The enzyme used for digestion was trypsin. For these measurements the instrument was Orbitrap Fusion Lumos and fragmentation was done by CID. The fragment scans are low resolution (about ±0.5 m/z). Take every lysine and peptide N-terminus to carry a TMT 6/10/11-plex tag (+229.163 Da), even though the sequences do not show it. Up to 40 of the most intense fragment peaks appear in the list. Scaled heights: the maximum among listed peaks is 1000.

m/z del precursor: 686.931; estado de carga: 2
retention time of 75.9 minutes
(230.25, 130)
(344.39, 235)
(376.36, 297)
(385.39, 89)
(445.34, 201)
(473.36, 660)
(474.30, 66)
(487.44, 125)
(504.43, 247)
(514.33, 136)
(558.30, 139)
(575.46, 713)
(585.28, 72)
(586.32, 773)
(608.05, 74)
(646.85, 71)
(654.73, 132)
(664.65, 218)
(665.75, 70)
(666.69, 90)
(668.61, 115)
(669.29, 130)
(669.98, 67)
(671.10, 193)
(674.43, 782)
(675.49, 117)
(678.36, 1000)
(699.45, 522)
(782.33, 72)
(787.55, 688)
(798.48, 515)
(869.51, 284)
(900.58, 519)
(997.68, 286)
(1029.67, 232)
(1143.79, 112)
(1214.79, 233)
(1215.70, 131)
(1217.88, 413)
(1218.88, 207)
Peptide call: NELIVAQK
Confidence: confident
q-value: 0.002 | Observed mass: 1371.847 Da | Order not fixed by the main ion series: none
Annotation: 376.36 y1 | 504.43 y2 | 575.46 y3 | 674.43 y4 | 787.55 y5 | 900.58 y6 | 1029.67 y7 | 344.39 b1 | 473.36 b2 | 586.32 b3 | 699.45 b4 | 798.48 b5 | 869.51 b6 | 997.68 b7 | 445.34 a2 | 558.30 a3 or y3-17 | 678.36 parent-18(2+) | 474.30 b2 13C | 675.49 y4 13C